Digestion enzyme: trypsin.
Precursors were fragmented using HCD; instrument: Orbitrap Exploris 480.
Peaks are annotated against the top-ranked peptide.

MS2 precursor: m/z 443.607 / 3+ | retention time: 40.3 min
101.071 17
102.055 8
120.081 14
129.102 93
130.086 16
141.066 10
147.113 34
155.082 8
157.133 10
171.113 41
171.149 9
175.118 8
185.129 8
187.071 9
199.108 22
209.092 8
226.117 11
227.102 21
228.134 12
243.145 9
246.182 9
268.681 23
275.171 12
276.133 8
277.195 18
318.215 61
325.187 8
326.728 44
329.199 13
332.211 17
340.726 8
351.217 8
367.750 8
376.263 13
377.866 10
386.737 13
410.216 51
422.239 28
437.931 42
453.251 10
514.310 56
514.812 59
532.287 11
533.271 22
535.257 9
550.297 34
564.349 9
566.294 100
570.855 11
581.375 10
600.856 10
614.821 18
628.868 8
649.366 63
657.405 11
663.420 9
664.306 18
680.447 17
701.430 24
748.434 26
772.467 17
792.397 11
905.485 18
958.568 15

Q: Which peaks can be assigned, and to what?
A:
101.07  immonium Q
120.08  immonium F
129.10  y1-H2O
130.09  y1-NH3
147.11  y1
226.12  b2-NH3
243.15  b2
275.17  y2
325.19  y5 2+
332.21  b6-NH3 2+
340.73  b6 2+
422.24  y3
437.93  prec-NH3 3+
532.29  y4-H2O
533.27  y4-NH3
550.30  y4
564.35  b5-NH3
581.38  b5
600.86  y10 2+
649.37  y5
663.42  b6-NH3
680.45  b6
748.43  y6
958.57  y8

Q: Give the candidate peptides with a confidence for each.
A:
1. KNKPLVVQFQK - 99%

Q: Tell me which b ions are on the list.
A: b2, b5 and b6.